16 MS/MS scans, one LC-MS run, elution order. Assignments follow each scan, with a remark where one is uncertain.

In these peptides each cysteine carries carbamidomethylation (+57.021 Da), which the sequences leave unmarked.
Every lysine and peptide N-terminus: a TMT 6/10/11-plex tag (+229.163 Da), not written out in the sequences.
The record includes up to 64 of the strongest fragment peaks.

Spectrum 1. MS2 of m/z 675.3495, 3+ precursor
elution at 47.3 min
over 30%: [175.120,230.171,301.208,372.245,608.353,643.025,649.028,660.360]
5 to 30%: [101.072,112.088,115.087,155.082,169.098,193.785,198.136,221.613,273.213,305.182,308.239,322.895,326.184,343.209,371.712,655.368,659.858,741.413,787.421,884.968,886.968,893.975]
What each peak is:
112.09,imm. R-17
175.12,y1
230.17,whole tag
273.21,a1
301.21,b1
326.18,y3-17
343.21,y3
372.25,b2
608.35,y6
659.86,b13-98^2+
741.41,b7
Best match: AAPGTGGPTPGRS(ph)PPAPAR, 0.80 / AAPGTGGPT(ph)PGRSPPAPAR, 0.05
Localization is not certain.

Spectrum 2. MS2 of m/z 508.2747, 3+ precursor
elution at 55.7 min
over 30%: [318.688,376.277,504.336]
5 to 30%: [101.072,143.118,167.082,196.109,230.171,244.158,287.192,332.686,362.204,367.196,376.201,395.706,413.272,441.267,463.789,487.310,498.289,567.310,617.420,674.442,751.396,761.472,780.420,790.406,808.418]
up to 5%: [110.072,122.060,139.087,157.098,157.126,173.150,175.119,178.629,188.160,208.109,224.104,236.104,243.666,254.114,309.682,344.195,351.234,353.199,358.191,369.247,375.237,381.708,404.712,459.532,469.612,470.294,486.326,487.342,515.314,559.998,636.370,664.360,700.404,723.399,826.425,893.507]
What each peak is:
101.07,imm. Q
230.17,whole tag
244.16,y2-17^2+
287.19,b1
376.28,y1
413.27,a3
441.27,b3
470.29,a4
486.33,y2-18
487.31,y2-17
498.29,b4
504.34,y2
567.31,b5-98
617.42,y3
664.36,b6-98
674.44,y4
751.40,b7-98
761.47,y5
808.42,b8-98
Best match: GPGGS(ph)PSGLQK, 0.99
Calculated mass: 1521.7958 Da
Residues whose order the peaks leave open: P2-G3, S5-P6

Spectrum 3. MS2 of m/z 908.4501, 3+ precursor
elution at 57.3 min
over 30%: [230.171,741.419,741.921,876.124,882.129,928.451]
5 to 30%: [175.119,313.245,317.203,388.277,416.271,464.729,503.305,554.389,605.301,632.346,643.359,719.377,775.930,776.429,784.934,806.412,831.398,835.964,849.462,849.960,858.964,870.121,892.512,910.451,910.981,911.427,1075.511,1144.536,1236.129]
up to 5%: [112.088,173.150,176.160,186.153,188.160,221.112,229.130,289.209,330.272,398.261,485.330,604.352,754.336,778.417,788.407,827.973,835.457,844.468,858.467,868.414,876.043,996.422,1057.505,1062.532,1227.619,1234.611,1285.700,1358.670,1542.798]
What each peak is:
112.09,imm. R-17
175.12,y1
229.13,y2-17
230.17,whole tag
289.21,a1
317.20,b1
388.28,a2
398.26,b2-18
416.27,b2
464.73,y10^2+
503.31,b3
554.39,int PVK
604.35,a4
605.30,y7
632.35,b4
643.36,y11^2+
719.38,b5
741.42,y13^2+
741.92,y13^2+ 13C
775.93,y14-98^2+
776.43,y14-98^2+ 13C
778.42,a6
788.41,b6-18
806.41,b6
831.40,y9
849.46,b13-98^2+
849.96,b13-98^2+ 13C
911.43,y10-17
928.45,y10
1057.51,b9-18
1075.51,b9
1144.54,b10-98
1285.70,y11
Best match: SVSESSPGDS(ph)PVKPPEGSSGAAR, 0.99
Calculated mass: 2722.3217 Da
Residues whose order the peaks leave open: P7-D9, P11-V12, P15-E16, G17-A22

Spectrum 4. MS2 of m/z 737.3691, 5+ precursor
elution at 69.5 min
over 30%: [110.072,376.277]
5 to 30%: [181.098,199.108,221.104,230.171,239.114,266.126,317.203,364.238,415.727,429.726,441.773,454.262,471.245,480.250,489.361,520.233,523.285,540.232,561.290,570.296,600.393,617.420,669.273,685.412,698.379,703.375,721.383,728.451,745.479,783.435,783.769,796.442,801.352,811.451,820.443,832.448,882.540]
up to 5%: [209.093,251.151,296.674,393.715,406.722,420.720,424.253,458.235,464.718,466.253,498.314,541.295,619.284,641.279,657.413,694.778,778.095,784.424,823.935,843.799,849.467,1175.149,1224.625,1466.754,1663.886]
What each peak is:
110.07,imm. H
181.10,int PT-18
199.11,int PT
221.10,int TH-18
230.17,whole tag
239.11,int TH
251.15,int LH
266.13,int HQ
317.20,b1
376.28,y1
429.73,b6-98^2+
441.77,y5^2+
454.26,b2
489.36,y2
498.31,y6^2+
520.23,b7-98^2+
523.29,b3-98
540.23,int PPTED
600.39,y3-17
617.42,y3
619.28,b9-98^2+
669.27,int PPTEDE
685.41,int PETK
721.38,b5-98
728.45,y4-17
745.48,y4
783.44,y16^3+
801.35,b5-18
823.94,y12-17^2+
832.45,y12^2+
849.47,y18^3+
882.54,y5
1663.89,y12
Best match: SHS(ph)PTHT(ph)PTPETKPPTEDELHQQIK, 0.35 / SHSPT(ph)HT(ph)PTPETKPPTEDELHQQIK, 0.25 / SHS(ph)PTHTPT(ph)PETKPPTEDELHQQIK, 0.20 / SHSPT(ph)HTPT(ph)PETKPPTEDELHQQIK, 0.15
Localization is not certain.

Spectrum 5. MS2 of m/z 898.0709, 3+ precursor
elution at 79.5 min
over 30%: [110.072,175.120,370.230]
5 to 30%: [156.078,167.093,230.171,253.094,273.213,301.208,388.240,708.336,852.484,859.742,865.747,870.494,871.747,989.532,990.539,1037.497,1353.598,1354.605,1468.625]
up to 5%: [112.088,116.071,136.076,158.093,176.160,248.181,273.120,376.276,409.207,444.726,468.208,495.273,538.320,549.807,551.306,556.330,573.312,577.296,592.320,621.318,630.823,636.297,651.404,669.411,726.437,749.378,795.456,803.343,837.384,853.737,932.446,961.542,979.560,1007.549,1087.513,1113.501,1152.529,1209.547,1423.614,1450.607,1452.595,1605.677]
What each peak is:
110.07,imm. H
112.09,imm. R-17
158.09,y1-17
175.12,y1
230.17,whole tag
253.09,int HD
273.12,y2-17
273.21,a1
301.21,b1
370.23,b2-98
468.21,b2
495.27,b9-98^2+
538.32,b4-98
577.30,y5
621.32,b11-98^2+
636.30,b4
651.40,b5-98
708.34,y6
749.38,b5
795.46,b7-98
803.34,y15^2+
837.38,y7
852.48,b8-98
932.45,b8-18
989.53,b9-98
990.54,b9-98 13C
1037.50,y9
1087.51,b9
1152.53,y10
1209.55,y11
1353.60,y13
1354.61,y13 13C
1450.61,y14-18
1468.63,y14
1605.68,y15
Best match: AS(ph)PALGSGHHDGSGDSLEMSSLDR, 0.98
Calculated mass: 2691.1799 Da
Residues whose order the peaks leave open: P3-A4, G6-H9, G12-S13, S16-L17, S20-D23

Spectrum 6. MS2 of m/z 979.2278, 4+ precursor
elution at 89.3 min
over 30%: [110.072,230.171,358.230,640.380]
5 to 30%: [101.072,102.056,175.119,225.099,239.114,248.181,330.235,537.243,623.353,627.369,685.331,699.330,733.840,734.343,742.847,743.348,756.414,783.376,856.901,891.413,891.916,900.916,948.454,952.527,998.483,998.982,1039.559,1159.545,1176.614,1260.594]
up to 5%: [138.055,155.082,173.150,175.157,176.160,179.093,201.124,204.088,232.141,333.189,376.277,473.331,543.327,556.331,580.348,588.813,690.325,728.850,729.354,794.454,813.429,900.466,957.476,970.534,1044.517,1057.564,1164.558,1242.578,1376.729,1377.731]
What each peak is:
101.07,imm. Q
102.06,imm. E
110.07,imm. H
175.12,y1
201.12,int SL
225.10,int HS
230.17,whole tag
232.14,y2
239.11,int TH
330.24,a1
333.19,y3
358.23,b1
543.33,y5
556.33,b3
588.81,y12-98^2+
623.35,y6-17
627.37,b4
640.38,y6
685.33,y13-18^2+
690.33,b12-18^2+
699.33,b12^2+
728.85,y14-18^2+
729.35,y14-18^2+ 13C
733.84,b13-18^2+
734.34,b13-18^2+ 13C
742.85,b13^2+
743.35,b13^2+ 13C
756.41,b5
783.38,b14-18^2+
794.45,y8-98
813.43,b6
856.90,b15^2+
891.41,b16-18^2+
891.92,b16-18^2+ 13C
900.47,b7
948.45,b17-17^2+
952.53,y10-98
998.48,b18-18^2+
998.98,b18-18^2+ 13C
1039.56,y11-98
1044.52,b9
1159.55,b10
1176.61,y12-98
1242.58,b11-18
1260.59,b11
1376.73,y14-98
1377.73,y14-98 13C
Best match: QPTAEGSGSDTHSVESLTAQNLSLHSGTAT(ph)PPLTGR, 0.75 / QPTAEGSGSDTHSVESLTAQNLSLHS(ph)GTATPPLTGR, 0.10 / QPTAEGSGSDTHSVESLTAQNLSLHSGT(ph)ATPPLTGR, 0.05
Localization is not certain.

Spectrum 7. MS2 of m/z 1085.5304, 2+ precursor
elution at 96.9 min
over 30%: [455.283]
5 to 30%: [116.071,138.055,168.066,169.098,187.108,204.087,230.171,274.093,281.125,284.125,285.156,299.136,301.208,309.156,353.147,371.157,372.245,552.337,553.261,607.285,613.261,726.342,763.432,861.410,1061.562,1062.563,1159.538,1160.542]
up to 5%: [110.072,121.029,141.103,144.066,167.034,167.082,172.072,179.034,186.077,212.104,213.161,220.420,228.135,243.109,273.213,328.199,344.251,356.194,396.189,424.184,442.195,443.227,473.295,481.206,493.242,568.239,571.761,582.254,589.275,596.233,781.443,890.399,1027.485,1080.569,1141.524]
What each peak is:
116.07,y1
169.10,y2-18
172.07,int GN
187.11,y2
212.10,int PN
213.16,int LV
228.14,int NL
230.17,whole tag
243.11,int AGN
273.21,a1
281.13,int NPS-18
284.13,int PAD
285.16,int GNL
299.14,int NPS
301.21,b1
309.16,int PPN
344.25,a2
356.19,int AGNL
371.16,int PADS
372.25,b2
396.19,int PNPS
442.20,int PADSA
455.28,b3-98
493.24,int PPNPS
552.34,b4-98
553.26,b3
582.25,int PSNPAD
607.29,int PPNPSN
763.43,b6-98
861.41,b6
1027.49,b8-18
1061.56,b9-98
1062.56,b9-98 13C
1141.52,b9-18
1159.54,b9
1160.54,b9 13C
Best match: AAT(ph)PPNPSNPADSAGNLVAP, 0.90
Calculated mass: 2169.0306 Da
Residues whose order the peaks leave open: P4-N6, P7-N9, P10-V18

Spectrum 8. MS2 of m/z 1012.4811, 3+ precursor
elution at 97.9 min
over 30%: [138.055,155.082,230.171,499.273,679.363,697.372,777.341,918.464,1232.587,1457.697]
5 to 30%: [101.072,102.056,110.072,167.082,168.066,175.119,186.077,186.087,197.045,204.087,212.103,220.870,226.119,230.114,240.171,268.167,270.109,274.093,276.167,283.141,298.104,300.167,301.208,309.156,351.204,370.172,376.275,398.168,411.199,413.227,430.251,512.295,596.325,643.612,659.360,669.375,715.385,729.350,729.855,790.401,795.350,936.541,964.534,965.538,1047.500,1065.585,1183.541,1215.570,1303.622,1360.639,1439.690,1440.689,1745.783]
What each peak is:
101.07,imm. Q
102.06,imm. E
110.07,imm. H
155.08,int PG
175.12,y1
186.09,int QG
212.10,int TQ-18
226.12,int PGA
230.11,int TQ
230.17,whole tag
268.17,int PGL
276.17,y2
283.14,int PGAG
301.21,b1
411.20,int PGAGQ
413.23,y3
430.25,b2
499.27,b3-98
512.30,y4
596.33,b4-98
659.36,y5
697.37,b5-98
729.35,y14^2+
729.86,y14^2+ 13C
777.34,b5-18
790.40,y6
795.35,b5
918.46,y8
964.53,b8-98
965.54,b8-98 13C
1047.50,y9
1065.59,b9-98
1215.57,y11-17
1232.59,y11
1303.62,y12
1360.64,y13
1439.69,y14-18
1440.69,y14-18 13C
1457.70,y14
Best match: AES(ph)PTPGLTQGTEPGAGQEGAMFVHTR, 0.99
Calculated mass: 3034.4059 Da
Residues whose order the peaks leave open: S3-T5, P6-E13, G17-Q18, G20-A21

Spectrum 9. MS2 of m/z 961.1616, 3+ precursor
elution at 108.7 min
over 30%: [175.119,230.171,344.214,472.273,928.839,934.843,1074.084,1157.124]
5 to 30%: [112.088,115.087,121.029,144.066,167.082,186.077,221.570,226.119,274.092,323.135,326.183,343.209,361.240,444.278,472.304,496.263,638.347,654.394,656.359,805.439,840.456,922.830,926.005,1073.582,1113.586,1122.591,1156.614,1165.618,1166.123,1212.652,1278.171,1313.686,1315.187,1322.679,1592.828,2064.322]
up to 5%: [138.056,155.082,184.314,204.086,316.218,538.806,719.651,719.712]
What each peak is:
112.09,imm. R-17
175.12,y1
226.12,int AGP
230.17,whole tag
316.22,a1
326.18,y3-17
343.21,y3
344.21,b1
444.28,a2
472.27,b2
638.35,b4-98
654.39,y6
840.46,y18^2+
1073.58,y23^2+
1156.61,y25-98^2+
1212.65,y12-17
Best match: NQPS(ph)PQAGLAGPGPAGYGAARPTIPAR, 0.90
Calculated mass: 2880.4599 Da
Residues whose order the peaks leave open: P3-S4, P5-L9, A10-R21, P22-I24, P25-A26

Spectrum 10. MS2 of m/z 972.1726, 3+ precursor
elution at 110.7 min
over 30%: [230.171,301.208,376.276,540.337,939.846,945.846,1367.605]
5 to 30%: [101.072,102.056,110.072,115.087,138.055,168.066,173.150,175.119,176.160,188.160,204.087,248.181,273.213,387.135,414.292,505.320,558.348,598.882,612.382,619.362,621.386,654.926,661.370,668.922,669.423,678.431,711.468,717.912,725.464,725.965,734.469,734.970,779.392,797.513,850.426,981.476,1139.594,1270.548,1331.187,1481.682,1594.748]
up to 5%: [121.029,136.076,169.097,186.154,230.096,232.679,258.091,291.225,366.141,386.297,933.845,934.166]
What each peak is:
101.07,imm. Q
102.06,imm. E
230.10,int PC-28
230.17,whole tag
258.09,int PC
273.21,a1
301.21,b1
376.28,y1
386.30,a2
387.14,int PCE
414.29,b2
505.32,y2
540.34,b4-98
612.38,b8-98^2+
619.36,y3
661.37,b8^2+
668.92,b9-98^2+
669.42,b9-98^2+ 13C
717.91,b9^2+
725.46,b10-98^2+
725.97,b10-98^2+ 13C
779.39,y4
797.51,int PTKQL
850.43,y5
981.48,y6
1270.55,y8
1367.61,y9
Best match: ALGS(ph)PTKQLLPCEMACNEK, 0.50 / ALGSPT(ph)KQLLPCEMACNEK, 0.45
Localization is not certain.

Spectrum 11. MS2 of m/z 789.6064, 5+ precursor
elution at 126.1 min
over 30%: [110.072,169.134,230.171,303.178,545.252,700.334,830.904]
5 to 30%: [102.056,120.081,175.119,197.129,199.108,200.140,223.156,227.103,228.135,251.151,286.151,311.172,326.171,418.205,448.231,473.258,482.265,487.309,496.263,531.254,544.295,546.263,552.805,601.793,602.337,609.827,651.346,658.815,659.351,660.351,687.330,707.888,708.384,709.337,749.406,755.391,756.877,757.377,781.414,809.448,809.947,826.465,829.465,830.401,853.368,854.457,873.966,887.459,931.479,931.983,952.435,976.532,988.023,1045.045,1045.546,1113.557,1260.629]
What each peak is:
102.06,imm. E
110.07,imm. H
120.08,imm. F
169.13,int PV-28
175.12,y1
197.13,int PV
199.11,int EP-28
200.14,int IN-28
223.16,int HI-28
227.10,int EP
228.14,int IN
230.17,whole tag
251.15,int HI
286.15,y2-17
303.18,y2
311.17,int PNV
326.17,int EPV
418.21,y3
448.23,int PNVH
473.26,b3-98
487.31,int EK
496.26,b8-98^2+
544.30,b4-98
545.25,b8^2+
546.26,y4
552.81,b9-98^2+
601.79,b9^2+
602.34,int DEK
609.83,b10-98^2+
658.82,b10^2+
659.35,y5
660.35,b11-98^2+
700.33,b11-18^2+
709.34,b11^2+
749.41,int DEKF
755.39,b6-98
756.88,b12-18^2+
757.38,b12-18^2+ 13C
781.41,b13-98^2+
809.45,y11^2+
809.95,y11^2+ 13C
830.40,b13^2+
830.90,b13^2+ 13C
853.37,b6
854.46,b7-98
873.97,y12^2+
887.46,y7
931.48,y13^2+
931.98,y13^2+ 13C
952.44,b7
988.02,y14^2+
1045.05,y15^2+
1045.55,y15^2+ 13C
1113.56,y9
1260.63,y10
Best match: SSS(ph)APNVHINTIEPVNIDEKFPEVELQDQR, 0.45 / S(ph)SSAPNVHINTIEPVNIDEKFPEVELQDQR, 0.30 / SS(ph)SAPNVHINTIEPVNIDEKFPEVELQDQR, 0.25
Localization is not certain.

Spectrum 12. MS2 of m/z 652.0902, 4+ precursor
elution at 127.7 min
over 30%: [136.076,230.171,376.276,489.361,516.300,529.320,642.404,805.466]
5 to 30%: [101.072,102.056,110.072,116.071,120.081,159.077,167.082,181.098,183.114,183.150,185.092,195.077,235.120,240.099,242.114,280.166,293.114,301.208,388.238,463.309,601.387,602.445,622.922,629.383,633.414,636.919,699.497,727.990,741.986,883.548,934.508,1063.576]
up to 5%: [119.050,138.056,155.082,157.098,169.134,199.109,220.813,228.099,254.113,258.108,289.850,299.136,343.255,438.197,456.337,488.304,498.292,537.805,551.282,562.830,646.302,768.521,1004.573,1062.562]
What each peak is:
101.07,imm. Q
102.06,imm. E
136.08,imm. Y
157.10,int VG
159.08,int GT
230.17,whole tag
240.10,int EQ-18
258.11,int EQ
293.11,int YE
301.21,b1
376.28,y1
489.36,y2
529.32,b3
602.45,y3
642.40,b4
699.50,y4
768.52,y5-98
805.47,b5
883.55,y6-98
934.51,b6
1062.56,b7
Best match: AIDIYEQVGTSAM(ox)DS(ph)PLLK, 0.95
Calculated mass: 2604.3164 Da
Residues whose order the peaks leave open: I2-D3, V8-S15

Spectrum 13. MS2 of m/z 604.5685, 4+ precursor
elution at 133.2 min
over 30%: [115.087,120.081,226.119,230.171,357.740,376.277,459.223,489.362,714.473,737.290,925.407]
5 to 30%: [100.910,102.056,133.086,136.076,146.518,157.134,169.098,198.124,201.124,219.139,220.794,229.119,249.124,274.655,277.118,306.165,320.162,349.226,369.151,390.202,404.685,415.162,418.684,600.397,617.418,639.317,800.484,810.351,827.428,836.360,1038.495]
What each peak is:
102.06,imm. E
120.08,imm. F
198.12,int PQ-28
201.12,int TV
226.12,int PQ
229.12,int VE
230.17,whole tag
249.12,int EF-28
277.12,int EF
349.23,y4-17^2+
357.74,y4^2+
376.28,y1
390.20,b1
459.22,b2-98
489.36,y2
600.40,y3-17
617.42,y3
714.47,y4
737.29,b4-18
827.43,b6-98
836.36,b5-18
925.41,b6
1038.50,b7
Best match: CS(ph)PTVALVEFSSNPQLK, 0.99
Calculated mass: 2414.2322 Da
Residues whose order the peaks leave open: S2-A6, V8-N13

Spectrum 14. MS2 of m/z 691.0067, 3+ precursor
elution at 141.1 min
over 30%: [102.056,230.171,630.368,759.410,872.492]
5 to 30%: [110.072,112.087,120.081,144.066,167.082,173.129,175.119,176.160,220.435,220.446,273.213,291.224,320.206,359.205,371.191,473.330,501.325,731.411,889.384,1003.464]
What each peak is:
102.06,imm. E
112.09,imm. R-17
175.12,y1
230.17,whole tag
359.21,y3
473.33,a3
501.33,b3
630.37,b4
731.41,a5
759.41,b5
872.49,b6
889.38,y8-98
Best match: TGLEELVLSEMNS(ph)PSR, 0.70 / TGLEELVLS(ph)EMNSPSR, 0.15
Localization is not certain.

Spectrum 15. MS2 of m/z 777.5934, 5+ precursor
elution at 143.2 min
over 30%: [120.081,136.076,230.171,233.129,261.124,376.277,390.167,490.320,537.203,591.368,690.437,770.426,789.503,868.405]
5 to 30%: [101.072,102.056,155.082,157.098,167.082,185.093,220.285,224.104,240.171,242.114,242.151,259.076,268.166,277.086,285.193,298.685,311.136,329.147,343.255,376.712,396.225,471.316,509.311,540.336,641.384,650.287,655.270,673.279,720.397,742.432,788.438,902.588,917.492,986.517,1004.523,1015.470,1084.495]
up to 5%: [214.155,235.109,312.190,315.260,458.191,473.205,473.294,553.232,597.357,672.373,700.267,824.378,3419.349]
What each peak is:
101.07,imm. Q
102.06,imm. E
120.08,imm. F
136.08,imm. Y
155.08,int PG
157.10,int SP-28
167.08,int SP-18
185.09,int SP
214.16,int LQ-28
224.10,int PSG-18
230.17,whole tag
233.13,int YP-28
235.11,int FS
242.11,int PSG
242.15,int LQ
259.08,int EM(ox)-18
261.12,int YP
268.17,int PGL
277.09,int EM(ox)
315.26,a1
329.15,int SPSG
343.26,b1
376.28,y1
390.17,int PYE
396.23,int PGLQ
458.19,int PSGSE
471.32,b2
473.29,y2-17
490.32,y2
509.31,int PGLQI
537.20,int PYEM(ox)
540.34,b3-98
553.23,int YPYE
591.37,y3
641.38,b4-98
650.29,int PYEM(ox)L
672.37,int PGLQIY
690.44,y4
770.43,b5-98
789.50,y5
868.41,b5
902.59,y6
917.49,b6-98
1004.52,b7-98
1015.47,b6
1084.50,b7-18
Best match: LQS(ph)TEFSPSGSEAGSPGLQIYPYEM(ox)LVVTNK, 0.80 / LQST(ph)EFSPSGSEAGSPGLQIYPYEM(ox)LVVTNK, 0.10
Localization is not certain.

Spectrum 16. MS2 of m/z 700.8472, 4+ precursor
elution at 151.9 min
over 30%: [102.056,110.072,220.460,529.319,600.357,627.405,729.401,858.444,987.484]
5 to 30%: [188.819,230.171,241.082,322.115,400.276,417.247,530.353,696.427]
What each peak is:
102.06,imm. E
110.07,imm. H
230.17,whole tag
400.28,b2
417.25,y6-98^2+
529.32,b3
530.35,y3
600.36,b4
627.41,y4
696.43,y5-98
729.40,b5
858.44,b6
987.48,b7
Best match: AVEAEEELTVAYGYDHS(ph)PPGK, 0.99
Calculated mass: 2799.3410 Da
Residues whose order the peaks leave open: A1-V2, L8-S17, P19-K21

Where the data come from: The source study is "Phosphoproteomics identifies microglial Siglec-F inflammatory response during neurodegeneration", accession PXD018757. organism=Mus musculus. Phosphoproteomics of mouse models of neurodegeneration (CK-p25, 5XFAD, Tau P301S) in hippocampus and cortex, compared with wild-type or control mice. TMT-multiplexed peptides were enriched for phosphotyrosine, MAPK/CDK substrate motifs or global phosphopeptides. Sample conditions: method: TMT labelled, phosphopeptide enrichment, LC-MS/MS. The enzyme used for digestion was trypsin. Fragmentation was done with HCD.